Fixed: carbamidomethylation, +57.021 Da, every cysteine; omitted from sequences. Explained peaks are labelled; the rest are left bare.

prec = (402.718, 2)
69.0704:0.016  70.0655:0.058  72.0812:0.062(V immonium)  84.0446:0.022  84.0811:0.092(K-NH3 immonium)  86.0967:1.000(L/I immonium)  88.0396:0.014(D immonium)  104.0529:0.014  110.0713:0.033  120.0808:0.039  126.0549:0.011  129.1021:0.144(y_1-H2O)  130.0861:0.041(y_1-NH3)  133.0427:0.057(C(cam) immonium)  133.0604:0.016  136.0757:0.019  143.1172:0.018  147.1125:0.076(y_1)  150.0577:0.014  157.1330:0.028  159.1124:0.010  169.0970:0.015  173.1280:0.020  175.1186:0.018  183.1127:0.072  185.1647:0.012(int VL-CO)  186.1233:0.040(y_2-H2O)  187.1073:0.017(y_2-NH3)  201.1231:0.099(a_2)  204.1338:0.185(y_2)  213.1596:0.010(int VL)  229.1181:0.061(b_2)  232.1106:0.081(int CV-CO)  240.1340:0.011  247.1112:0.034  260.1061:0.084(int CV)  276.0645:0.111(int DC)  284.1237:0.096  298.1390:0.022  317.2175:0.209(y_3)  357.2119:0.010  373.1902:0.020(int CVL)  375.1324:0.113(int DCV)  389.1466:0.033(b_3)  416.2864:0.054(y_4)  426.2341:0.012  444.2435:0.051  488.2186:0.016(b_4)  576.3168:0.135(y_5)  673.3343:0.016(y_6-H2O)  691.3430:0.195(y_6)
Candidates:
1. LDCVLGK 99%
Modifications: only the fixed ones
Chemical formula: C34H61N9O11S
Calculated monoisotopic mass: 803.4211 Da
Matched intensity: 82%
Backbone bonds with an ion: 6 of 6
Species: Mytilus edulis
Observed mass: 803.421 Da
Order taken from the database: none

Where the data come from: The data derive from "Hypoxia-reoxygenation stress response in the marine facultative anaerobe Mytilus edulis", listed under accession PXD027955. The sample is from Mytilus edulis. The study tests how isolated mitochondria of the blue mussel respond to acute hypoxia-reoxygenation stress (10 min anoxia then 15 min reoxygenation) compared with normoxic controls. Enriched mitochondrial phosphoproteins were analysed by label-free LC-MS/MS in five biological replicates per condition. Sample details: material: digestive gland mitochondria; extract: phosphoprotein enrichment; treatment: hypoxia-reoxygenation (10 min anoxia, 15 min reoxygenation). Protease used: trypsin. Instrument | Q Exactive.